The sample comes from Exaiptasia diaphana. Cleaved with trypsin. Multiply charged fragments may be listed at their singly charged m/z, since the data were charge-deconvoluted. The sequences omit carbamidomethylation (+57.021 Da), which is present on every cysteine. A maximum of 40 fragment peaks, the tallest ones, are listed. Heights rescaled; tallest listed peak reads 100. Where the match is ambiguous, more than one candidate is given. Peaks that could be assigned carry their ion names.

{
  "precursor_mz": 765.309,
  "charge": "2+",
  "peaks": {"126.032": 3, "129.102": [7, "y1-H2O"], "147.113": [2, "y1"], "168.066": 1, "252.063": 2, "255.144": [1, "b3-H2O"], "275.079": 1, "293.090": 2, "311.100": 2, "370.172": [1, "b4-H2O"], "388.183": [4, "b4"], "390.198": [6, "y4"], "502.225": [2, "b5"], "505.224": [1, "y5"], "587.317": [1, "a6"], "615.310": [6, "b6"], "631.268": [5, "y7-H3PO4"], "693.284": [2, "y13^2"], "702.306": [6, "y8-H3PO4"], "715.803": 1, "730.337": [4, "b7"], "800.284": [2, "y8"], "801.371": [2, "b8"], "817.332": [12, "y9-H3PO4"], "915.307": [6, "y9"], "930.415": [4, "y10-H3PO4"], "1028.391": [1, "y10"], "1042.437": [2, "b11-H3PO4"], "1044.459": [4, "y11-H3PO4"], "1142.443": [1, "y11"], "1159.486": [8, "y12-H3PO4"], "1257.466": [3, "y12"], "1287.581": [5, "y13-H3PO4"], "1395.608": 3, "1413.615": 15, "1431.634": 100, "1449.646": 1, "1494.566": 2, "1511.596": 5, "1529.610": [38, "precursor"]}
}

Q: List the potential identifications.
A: GSKDNIDAGS[Phospho]DGGEK
ID confidence: confident, 99%

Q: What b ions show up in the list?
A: b4, b5, b6, b7 and b8.

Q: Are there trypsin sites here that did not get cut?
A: The number of missed sites is 1: after K3.

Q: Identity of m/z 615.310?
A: At m/z 615.310: b6, corresponding to the first 6 residues (GSKDNI), charge 1+.

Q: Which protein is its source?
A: Choline transporter-like protein (A0A913Y9E9), residues 701 to 715 (other genes whose proteins hold it: 1).